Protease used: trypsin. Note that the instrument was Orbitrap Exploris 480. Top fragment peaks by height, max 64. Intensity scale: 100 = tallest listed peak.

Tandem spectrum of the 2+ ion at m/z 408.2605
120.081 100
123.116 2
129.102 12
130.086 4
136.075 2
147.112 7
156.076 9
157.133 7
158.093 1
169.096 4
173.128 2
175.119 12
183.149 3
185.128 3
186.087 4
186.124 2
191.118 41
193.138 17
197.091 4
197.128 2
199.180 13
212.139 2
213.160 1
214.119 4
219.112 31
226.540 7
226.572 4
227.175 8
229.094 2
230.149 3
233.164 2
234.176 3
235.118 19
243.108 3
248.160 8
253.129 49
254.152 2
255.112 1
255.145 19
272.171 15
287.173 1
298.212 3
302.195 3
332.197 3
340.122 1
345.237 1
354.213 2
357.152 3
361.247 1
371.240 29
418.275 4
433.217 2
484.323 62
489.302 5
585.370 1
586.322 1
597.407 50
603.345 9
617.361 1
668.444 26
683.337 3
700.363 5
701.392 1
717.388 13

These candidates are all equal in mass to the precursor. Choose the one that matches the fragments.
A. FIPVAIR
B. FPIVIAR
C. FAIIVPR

Answer: C

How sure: 0.99
Fragment annotation:
m/z 120.081: imm(F)
m/z 157.133: int. AI-28
m/z 158.093: y1-17
m/z 175.119: y1
m/z 185.128: int. AI
m/z 191.118: a2
m/z 197.128: int. VP
m/z 199.180: int. II-28
m/z 213.160: int. IV
m/z 219.112: b2
m/z 227.175: int. II
m/z 255.145: y2-17
m/z 272.171: y2
m/z 298.212: int. AII
m/z 332.197: b3
m/z 354.213: y3-17
m/z 371.240: y3
m/z 484.323: y4
m/z 597.407: y5
m/z 668.444: y6